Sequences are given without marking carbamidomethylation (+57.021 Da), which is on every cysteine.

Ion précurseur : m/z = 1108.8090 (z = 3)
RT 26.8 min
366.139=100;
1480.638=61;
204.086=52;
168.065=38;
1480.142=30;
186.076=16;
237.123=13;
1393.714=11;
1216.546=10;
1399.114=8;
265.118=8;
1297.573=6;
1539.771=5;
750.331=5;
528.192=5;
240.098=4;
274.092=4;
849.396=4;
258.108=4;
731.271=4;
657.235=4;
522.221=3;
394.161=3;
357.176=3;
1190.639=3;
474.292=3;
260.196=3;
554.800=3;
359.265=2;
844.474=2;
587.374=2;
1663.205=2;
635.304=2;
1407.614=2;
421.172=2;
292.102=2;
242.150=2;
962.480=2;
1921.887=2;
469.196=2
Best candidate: none found

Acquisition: Organism of origin: Homo sapiens. The study maps the protease cleavage sites that release shed mesothelin (MSLN) from cells, to support an antibody and CAR T cells that bind the juxta-membrane region. Shed MSLN was immunoaffinity-purified from patient ascites, fractionated and trypsin-digested to identify its C-terminal ends by LC-MS. Shed MSLN isolated from ascites on an SS1P immunotoxin anti-MSLN affinity column (NHS-Sepharose), eluted at pH 3.0, fractionated, trypsin digested; LC-MS/MS on Orbitrap Fusion. Recorded for this sample: material: ascites; extract: anti-MSLN affinity-purified shed MSLN, trypsin digest; fraction: fraction 4. Proteolysis was carried out with trypsin. Spectra were acquired on Orbitrap Fusion.